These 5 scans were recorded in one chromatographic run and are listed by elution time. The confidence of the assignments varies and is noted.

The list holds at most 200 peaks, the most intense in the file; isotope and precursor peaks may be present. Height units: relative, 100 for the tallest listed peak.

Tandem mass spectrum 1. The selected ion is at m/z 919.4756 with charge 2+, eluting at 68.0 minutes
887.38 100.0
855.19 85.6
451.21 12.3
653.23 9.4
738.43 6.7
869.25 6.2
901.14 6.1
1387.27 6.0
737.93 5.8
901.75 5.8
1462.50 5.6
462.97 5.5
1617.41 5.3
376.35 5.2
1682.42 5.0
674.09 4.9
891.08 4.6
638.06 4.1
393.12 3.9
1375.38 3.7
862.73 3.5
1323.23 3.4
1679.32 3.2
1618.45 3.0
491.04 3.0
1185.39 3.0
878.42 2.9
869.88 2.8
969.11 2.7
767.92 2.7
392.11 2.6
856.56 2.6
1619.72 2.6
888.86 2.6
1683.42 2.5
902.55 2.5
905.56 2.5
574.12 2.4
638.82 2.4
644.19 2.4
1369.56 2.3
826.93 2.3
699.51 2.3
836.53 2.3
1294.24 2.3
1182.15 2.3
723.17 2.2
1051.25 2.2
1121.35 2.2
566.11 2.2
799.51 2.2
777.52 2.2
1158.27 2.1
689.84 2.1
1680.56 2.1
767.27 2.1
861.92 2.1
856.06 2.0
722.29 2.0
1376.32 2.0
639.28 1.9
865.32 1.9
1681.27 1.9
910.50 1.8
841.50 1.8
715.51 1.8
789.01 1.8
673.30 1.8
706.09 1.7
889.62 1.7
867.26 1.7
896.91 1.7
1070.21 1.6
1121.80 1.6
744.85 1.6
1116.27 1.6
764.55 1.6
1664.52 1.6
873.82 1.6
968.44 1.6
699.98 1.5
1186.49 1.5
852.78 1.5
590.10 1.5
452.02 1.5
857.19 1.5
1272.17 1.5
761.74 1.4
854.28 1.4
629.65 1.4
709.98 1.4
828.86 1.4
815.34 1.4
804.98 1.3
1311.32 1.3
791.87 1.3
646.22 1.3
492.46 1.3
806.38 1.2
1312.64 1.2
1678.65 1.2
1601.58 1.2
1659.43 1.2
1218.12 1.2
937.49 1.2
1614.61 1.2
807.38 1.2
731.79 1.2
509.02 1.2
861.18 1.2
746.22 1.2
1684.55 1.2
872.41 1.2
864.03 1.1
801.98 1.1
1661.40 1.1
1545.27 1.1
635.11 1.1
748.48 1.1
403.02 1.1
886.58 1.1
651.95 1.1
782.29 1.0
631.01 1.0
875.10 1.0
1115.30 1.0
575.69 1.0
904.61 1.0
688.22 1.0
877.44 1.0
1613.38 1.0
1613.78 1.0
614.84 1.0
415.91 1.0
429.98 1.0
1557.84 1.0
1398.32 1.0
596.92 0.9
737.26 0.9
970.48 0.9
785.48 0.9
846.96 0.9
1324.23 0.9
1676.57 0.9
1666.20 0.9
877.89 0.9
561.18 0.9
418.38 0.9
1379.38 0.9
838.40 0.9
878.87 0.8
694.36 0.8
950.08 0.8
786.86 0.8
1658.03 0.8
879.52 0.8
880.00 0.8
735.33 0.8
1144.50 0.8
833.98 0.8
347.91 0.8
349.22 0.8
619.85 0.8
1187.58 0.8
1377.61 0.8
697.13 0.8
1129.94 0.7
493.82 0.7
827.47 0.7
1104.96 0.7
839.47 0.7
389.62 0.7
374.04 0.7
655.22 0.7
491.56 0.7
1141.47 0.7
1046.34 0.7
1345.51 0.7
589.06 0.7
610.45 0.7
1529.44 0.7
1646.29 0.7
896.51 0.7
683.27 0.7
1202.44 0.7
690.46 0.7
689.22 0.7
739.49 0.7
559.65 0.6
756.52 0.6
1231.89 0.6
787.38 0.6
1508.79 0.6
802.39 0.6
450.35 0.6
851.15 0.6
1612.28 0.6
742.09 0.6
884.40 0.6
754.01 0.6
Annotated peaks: 451.21 y1, 452.02 y1 iso1, 462.97 b2, 566.11 y2, 653.23 y3, 723.17 b4, 869.25 y5, 1185.39 b8, 1186.49 b8 iso1, 1369.56 b10-H2O, 1375.38 y9, 1376.32 y9 iso1, 1387.27 b10, 1462.50 y10
Ranking: {"[TMTpro]-ASPYM[Oxidation]VTDSDK[TMTpro]": 0.90}
Theoretical neutral mass: 1836.9425 Da | Explained intensity: 12% | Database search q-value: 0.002 | Order not fixed by the main ion series: P3-Y4, M5-V6, T7-D8

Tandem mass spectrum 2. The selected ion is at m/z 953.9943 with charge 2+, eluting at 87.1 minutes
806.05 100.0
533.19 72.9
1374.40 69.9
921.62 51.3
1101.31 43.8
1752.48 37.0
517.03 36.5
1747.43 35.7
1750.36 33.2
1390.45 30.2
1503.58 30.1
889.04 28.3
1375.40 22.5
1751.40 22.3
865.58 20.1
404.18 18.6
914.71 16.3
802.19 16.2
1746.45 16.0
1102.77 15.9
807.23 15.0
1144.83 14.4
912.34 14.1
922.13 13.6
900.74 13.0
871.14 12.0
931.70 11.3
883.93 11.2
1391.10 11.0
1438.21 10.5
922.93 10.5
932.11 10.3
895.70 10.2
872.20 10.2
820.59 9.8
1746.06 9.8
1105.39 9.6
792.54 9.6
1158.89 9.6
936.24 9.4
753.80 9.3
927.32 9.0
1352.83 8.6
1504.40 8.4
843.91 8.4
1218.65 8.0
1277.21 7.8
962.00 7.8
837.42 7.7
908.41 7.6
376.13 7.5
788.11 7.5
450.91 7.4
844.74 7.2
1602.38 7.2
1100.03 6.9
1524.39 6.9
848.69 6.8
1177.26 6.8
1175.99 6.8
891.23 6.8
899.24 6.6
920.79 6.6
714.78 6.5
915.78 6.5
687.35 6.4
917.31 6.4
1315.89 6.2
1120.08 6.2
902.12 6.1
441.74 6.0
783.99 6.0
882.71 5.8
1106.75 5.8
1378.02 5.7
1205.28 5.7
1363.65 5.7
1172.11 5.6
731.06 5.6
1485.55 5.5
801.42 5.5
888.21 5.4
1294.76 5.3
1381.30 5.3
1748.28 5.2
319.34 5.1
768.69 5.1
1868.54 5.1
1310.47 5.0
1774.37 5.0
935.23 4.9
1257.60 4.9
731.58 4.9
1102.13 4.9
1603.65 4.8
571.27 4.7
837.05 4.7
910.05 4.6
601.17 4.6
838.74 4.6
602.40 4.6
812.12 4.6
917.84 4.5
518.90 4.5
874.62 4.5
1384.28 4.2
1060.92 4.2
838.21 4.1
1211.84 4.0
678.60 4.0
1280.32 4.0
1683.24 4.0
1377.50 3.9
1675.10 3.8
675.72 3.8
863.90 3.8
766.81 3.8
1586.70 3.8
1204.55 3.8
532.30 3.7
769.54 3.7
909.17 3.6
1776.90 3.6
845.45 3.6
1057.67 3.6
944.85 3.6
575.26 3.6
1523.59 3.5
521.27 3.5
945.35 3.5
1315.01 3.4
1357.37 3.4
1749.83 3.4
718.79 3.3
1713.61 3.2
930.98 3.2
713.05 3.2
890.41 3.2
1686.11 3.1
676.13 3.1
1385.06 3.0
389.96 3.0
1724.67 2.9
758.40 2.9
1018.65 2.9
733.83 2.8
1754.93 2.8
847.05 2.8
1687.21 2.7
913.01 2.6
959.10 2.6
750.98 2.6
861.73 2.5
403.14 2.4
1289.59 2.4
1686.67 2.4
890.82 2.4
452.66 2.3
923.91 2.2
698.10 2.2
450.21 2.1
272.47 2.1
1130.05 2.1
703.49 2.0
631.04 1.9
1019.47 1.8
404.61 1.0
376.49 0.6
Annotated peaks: 376.13 a1, 404.18 b1, 517.03 y5, 533.19 b2, 731.06 b4, 788.11 y7-H2O, 802.19 b5, 806.05 y7, 807.23 y7 iso1, 871.14 b6-H2O, 889.04 b6, 1101.31 b8, 1102.13 b8 iso1, 1105.39 y10, 1357.37 y13-NH3, 1374.40 y13, 1375.40 y13 iso1, 1390.45 b10, 1485.55 y14-H2O, 1503.58 y14, 1504.40 y14 iso1
Ranking: {"[TMTpro]-VEPTASPDAW[Dioxidation]VVSGR": 0.90}
Theoretical neutral mass: 1905.9757 Da | Explained intensity: 36% | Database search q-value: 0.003 | Order not fixed by the main ion series: P3-T4, P7-D8, A9-W10, V11-R15

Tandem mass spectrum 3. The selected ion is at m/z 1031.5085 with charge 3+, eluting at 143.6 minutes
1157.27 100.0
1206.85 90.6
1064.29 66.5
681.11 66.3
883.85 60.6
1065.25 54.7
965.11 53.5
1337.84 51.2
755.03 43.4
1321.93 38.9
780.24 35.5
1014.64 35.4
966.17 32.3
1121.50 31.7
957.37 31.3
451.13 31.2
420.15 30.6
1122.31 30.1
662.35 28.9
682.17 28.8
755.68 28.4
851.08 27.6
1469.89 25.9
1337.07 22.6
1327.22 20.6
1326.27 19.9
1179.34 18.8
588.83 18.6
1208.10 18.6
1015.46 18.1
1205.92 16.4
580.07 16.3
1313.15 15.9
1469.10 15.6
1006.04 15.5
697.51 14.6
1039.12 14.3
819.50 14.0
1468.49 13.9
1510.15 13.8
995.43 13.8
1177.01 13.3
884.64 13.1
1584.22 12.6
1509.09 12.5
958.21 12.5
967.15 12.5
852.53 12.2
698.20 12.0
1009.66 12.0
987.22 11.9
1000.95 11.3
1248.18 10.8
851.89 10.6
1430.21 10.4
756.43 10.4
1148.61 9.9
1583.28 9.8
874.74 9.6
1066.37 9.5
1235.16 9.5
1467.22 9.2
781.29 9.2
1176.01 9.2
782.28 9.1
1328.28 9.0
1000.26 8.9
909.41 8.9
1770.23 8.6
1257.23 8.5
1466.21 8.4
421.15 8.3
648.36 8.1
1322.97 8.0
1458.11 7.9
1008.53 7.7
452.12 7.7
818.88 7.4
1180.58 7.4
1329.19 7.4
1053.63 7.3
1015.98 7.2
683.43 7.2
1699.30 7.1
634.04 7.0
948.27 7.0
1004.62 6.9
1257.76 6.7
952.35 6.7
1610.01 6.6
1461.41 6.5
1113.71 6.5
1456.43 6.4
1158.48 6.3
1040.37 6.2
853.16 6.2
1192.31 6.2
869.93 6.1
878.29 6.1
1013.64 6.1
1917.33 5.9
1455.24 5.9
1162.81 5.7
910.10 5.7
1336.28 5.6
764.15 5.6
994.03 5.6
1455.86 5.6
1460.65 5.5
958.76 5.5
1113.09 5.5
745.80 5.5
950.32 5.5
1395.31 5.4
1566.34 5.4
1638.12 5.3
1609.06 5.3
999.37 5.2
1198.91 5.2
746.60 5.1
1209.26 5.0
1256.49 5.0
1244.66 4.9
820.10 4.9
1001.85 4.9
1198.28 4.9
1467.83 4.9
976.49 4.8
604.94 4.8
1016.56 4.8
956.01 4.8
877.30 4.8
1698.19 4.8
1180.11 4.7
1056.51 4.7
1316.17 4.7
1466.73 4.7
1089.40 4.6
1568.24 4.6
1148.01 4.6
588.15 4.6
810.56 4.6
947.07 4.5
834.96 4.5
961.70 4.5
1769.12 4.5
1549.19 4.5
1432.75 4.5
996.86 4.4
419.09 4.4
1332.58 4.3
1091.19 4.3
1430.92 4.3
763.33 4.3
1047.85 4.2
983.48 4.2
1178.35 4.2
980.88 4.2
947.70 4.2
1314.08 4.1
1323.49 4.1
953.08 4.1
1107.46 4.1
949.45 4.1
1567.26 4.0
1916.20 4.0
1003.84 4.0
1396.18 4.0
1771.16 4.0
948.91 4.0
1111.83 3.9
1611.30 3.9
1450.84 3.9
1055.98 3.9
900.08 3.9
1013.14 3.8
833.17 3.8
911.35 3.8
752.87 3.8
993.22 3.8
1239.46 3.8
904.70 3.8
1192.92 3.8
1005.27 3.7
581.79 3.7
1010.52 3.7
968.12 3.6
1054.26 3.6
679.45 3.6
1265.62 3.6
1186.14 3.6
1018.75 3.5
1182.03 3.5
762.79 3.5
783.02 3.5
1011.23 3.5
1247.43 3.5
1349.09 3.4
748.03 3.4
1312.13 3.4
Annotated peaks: 420.15 b1, 421.15 b1 iso1, 451.13 y1, 452.12 y1 iso1, 580.07 y2, 588.83 b8^2, 662.35 b9^2, 681.11 y3, 682.17 y3 iso1, 697.51 b10^2, 755.03 b11^2, 780.24 y4, 781.29 y4 iso1, 819.50 b12^2, 851.08 y5, 851.89 y5 iso1, 853.16 b5, 874.74 b13-H2O^2, 883.85 b13^2, 957.37 b14^2, 965.11 y6, 966.17 y6 iso1, 1014.64 b15^2, 1039.12 b7, 1064.29 y7 or b16^2, 1121.50 b17^2, 1157.27 b18^2, 1179.34 y8, 1206.85 b19^2, 1257.23 b20^2, 1321.93 b21^2, 1323.49 b9, 1326.27 y9, 1327.22 y9 iso1, 1337.07 y21^2
Ranking: {"[TMTpro]-N[Deamidated]ANFTGEHFADQEFDVNAVTEK[TMTpro]": 0.85, "[TMTpro]-NAN[Deamidated]FTGEHFADQEFDVNAVTEK[TMTpro]": 0.10}
Too few site-determining ions to place the modification firmly.
Theoretical neutral mass: 3091.5020 Da | Explained intensity: 46% | Order not fixed by the main ion series: A2-T5, G6-E7

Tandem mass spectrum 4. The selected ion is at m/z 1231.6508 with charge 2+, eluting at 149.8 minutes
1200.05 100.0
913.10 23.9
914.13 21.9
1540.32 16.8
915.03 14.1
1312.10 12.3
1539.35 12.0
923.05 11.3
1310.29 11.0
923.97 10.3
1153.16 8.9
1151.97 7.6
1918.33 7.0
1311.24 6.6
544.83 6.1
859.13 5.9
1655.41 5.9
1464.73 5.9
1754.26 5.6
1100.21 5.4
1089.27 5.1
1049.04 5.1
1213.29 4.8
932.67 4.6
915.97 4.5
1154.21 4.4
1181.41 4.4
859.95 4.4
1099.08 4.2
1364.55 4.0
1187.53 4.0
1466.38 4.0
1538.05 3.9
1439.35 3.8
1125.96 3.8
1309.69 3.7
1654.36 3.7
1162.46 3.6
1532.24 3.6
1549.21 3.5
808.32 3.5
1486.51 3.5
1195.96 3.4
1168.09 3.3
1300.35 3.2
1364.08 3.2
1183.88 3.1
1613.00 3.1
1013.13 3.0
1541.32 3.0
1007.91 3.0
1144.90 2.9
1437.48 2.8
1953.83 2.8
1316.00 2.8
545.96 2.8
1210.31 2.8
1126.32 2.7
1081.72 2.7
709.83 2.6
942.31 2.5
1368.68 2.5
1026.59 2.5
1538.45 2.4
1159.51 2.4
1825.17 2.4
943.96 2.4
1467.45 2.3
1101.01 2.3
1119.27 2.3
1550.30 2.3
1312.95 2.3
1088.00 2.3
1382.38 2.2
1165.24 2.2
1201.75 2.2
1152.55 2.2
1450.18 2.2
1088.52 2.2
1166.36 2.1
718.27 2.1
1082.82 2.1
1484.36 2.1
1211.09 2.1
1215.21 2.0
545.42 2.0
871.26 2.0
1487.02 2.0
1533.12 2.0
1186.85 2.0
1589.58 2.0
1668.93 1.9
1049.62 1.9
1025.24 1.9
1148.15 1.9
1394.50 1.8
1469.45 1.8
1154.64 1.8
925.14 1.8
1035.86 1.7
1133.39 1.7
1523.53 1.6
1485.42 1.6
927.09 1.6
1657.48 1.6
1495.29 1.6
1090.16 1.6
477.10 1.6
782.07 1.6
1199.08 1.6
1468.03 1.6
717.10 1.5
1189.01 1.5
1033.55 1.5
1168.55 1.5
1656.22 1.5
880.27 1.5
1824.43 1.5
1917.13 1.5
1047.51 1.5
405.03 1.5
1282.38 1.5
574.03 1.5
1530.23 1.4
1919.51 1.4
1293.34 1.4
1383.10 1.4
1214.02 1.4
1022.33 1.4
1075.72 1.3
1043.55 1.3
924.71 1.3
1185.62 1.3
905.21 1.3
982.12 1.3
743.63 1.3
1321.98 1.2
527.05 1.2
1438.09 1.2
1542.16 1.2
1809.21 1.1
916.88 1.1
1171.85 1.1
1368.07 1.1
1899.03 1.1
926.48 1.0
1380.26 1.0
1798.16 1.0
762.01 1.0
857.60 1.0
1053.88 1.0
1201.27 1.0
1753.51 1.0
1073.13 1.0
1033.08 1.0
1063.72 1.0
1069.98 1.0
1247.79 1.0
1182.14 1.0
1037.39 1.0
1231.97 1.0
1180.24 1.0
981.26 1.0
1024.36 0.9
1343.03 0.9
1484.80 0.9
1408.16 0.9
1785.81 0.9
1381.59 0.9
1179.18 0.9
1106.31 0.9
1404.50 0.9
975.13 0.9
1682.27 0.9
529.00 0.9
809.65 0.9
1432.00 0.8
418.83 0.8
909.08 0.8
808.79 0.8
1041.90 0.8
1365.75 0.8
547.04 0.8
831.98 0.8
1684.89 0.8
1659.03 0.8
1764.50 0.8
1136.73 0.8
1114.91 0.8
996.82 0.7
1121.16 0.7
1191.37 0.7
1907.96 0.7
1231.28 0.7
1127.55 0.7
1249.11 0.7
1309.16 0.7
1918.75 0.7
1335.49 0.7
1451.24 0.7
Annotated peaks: 913.10 y9, 923.05 b6, 1437.48 y15, 1538.45 y16
Ranking: {"[TMTpro]-GM[Oxidation]EAVDTGAPISVPVGDVTLGR with an M+1 precursor": 0.40, "something else": 0.60}

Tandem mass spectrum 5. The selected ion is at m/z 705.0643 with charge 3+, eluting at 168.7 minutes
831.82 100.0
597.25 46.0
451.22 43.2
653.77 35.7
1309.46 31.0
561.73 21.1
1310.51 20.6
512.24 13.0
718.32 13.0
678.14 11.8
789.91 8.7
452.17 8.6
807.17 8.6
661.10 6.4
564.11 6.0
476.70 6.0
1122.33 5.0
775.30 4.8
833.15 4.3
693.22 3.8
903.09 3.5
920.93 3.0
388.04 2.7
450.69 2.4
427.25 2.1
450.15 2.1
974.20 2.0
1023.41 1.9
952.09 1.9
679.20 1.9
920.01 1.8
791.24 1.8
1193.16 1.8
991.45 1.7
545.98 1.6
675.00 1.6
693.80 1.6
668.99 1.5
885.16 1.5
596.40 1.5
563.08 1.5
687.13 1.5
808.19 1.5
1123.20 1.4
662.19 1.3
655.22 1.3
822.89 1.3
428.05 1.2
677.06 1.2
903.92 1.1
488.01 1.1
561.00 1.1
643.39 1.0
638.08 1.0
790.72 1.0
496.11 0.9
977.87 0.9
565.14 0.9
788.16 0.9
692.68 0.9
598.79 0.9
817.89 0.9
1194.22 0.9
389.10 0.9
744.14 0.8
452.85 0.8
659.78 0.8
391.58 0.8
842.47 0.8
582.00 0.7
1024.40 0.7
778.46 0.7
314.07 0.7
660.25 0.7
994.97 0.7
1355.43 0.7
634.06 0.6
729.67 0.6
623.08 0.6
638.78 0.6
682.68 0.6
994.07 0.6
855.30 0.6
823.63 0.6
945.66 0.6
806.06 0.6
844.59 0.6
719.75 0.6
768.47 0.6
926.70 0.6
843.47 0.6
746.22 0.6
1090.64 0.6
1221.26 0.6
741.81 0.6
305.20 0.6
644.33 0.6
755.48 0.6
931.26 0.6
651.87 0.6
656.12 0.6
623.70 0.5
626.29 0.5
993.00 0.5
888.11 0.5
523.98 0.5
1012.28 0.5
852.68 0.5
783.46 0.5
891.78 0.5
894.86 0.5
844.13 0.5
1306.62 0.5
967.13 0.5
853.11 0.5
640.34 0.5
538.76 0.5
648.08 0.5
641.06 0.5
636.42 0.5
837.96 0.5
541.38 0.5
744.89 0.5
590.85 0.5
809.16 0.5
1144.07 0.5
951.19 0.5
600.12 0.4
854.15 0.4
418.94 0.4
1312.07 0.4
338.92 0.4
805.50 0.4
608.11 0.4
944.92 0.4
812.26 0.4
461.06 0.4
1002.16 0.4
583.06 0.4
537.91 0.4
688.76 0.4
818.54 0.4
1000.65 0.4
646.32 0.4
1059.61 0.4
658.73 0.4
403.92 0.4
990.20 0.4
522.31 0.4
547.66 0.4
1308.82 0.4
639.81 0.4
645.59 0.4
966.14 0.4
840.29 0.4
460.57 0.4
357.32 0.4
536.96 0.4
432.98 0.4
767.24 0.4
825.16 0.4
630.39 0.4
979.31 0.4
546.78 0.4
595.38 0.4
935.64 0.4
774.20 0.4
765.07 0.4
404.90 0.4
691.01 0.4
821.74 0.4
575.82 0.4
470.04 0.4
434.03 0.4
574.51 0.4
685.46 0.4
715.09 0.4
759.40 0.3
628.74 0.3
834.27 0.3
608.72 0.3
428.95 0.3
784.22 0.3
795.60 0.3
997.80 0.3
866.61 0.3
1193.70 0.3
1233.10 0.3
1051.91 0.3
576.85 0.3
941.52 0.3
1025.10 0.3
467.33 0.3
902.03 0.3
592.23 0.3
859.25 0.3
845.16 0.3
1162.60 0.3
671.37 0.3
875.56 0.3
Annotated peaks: nothing assigned
Ranking: none found

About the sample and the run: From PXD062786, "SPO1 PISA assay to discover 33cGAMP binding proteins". The specimen is from Bacillus phage SPO1. Infected lysate plus ligand (200 µM) heated 48–58 °C; soluble fraction reduced, alkylated, precipitated, trypsin/LysC digested, TMTpro 16-plex labelled, pooled, high-pH fractionated (6); Orbitrap Eclipse with FAIMS, 180-min nanoLC, SPS-MS3 quantification. The proteins were cleaved with trypsin. The fragmentation method was CID, and the measurements were made on Orbitrap Eclipse. MS2 resolution: low (0.5 m/z tolerance).